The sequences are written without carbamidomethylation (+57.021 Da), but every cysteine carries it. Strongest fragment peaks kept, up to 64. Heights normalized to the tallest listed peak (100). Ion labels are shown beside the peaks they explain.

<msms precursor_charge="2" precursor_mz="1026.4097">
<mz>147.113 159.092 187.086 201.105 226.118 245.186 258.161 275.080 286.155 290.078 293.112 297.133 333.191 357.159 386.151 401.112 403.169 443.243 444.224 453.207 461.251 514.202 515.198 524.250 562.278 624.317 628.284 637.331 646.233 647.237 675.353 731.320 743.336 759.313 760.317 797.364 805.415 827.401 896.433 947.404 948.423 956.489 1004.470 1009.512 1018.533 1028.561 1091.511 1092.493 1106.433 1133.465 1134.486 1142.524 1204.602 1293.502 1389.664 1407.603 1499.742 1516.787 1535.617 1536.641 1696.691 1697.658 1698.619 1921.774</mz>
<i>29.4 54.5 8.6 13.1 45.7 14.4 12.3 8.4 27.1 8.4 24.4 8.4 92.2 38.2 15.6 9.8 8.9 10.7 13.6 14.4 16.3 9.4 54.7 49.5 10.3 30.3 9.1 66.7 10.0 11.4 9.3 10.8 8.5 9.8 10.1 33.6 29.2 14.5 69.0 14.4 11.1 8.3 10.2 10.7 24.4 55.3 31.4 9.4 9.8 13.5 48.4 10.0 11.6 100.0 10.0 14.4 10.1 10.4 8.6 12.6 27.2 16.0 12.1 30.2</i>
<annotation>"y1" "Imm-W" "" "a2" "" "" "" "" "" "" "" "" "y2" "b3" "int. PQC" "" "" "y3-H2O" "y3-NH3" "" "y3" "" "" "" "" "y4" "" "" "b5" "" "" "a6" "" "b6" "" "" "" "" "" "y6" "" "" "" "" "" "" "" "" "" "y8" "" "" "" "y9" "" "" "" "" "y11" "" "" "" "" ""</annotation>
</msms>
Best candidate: MPQCEICGECYYQWK
Reliability: 99%
Elemental formula: C88H126N22O27S4
Calculated mass: 2050.8046 Da
Precursor error: +0.1 ppm
Intensity explained: 33%
Cleavages seen: 10 of 14
From protein: Laminin subunit beta-1 (NEMVEDRAFT_v1g187372, A7S9X8)
Location: 1154-1168
Organism: Nematostella vectensis
Observed mass: 2050.805 Da

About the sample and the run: Species sampled: Nematostella vectensis. Digestion was done with trypsin. The peptides were measured on Q Exactive. These are deconvoluted peaks, so an ion of higher charge, the precursor included, can appear at its 1+ m/z.